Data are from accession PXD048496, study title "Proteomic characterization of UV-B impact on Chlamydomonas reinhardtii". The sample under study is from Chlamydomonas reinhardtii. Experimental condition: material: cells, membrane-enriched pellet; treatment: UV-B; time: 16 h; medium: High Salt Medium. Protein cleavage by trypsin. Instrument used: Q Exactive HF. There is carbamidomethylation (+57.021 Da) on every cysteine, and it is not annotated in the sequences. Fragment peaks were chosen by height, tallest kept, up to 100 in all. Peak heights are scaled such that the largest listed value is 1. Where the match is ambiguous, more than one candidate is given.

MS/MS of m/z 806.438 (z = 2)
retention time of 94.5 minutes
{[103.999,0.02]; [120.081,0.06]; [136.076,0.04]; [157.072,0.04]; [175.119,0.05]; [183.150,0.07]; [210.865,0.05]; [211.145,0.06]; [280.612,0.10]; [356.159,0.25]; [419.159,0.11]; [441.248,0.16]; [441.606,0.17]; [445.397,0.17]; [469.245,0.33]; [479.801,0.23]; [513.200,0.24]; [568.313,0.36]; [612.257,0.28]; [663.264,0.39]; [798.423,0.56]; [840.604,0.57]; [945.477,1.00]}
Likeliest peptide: [Gln->pyro-Glu]-QFPIVVFSHGLAGTR
Estimated probability: 90%
Modifications: cyclisation to pyroglutamate on the N-terminus; Elemental formula: C76H114N20O19; Share of listed intensity explained: 36%; Bond coverage: 5 of 14; From protein: 1-alkyl-2-acetylglycerophosphocholine esterase (CHLRE_12g505400v5, A0A2K3D2Z9); Protein positions: 107-121; Protein's organism: Chlamydomonas reinhardtii
Fragment annotation:
120.081	imm. F
175.119	y1
183.150	PI-CO internal
211.145	PI internal
356.159	b3
441.248	a4
469.245	b4
568.313	b5
798.423	y8